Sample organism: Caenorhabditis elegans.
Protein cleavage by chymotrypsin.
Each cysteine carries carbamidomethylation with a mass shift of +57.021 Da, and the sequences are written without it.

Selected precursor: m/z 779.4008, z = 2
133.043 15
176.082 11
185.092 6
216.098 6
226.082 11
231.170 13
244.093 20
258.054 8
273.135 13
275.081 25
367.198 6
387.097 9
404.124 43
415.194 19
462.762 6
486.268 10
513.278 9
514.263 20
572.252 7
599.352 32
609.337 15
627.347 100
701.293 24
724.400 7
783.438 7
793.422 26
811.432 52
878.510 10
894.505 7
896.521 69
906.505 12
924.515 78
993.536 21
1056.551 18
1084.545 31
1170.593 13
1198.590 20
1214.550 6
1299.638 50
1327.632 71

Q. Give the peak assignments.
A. C(cam) immonium at 133.043 | internal PS at 185.092 | internal NE-CO at 216.098 | internal NE-H2O at 226.082 | y2 at 231.170 | internal NE at 244.093 | internal CN at 275.081 | internal CNE at 404.124 | b3 at 415.194 | b8++ at 462.762 | a4 at 486.268 | b4 at 514.263 | internal PSICN at 572.252 | a5 at 599.352 | b5-H2O at 609.337 | b5 at 627.347 | internal PSICNE at 701.293 | b6 at 724.400 | a7 at 783.438 | b7-H2O at 793.422 | b7 at 811.432 | a8 at 896.521 | b8-H2O at 906.505 | b8 at 924.515 | a9 at 1056.551 | b9 at 1084.545 | a10 at 1170.593 | b10 at 1198.590 | a11 at 1299.638 | b11 at 1327.632

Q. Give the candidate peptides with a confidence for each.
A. EERVLPSICNEVL
Chance of being right: 99%

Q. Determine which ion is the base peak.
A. m/z 627.347 is labelled b5, which refers to the first 5 residues (EERVL), charge 1+.

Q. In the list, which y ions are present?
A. y2.

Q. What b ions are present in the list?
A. b3, b4, b5, b6, b7, b8, b9, b10 and b11.

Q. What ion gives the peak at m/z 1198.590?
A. Identity of m/z 1198.590: b10 - the first 10 residues (EERVLPSICN), charge 1+.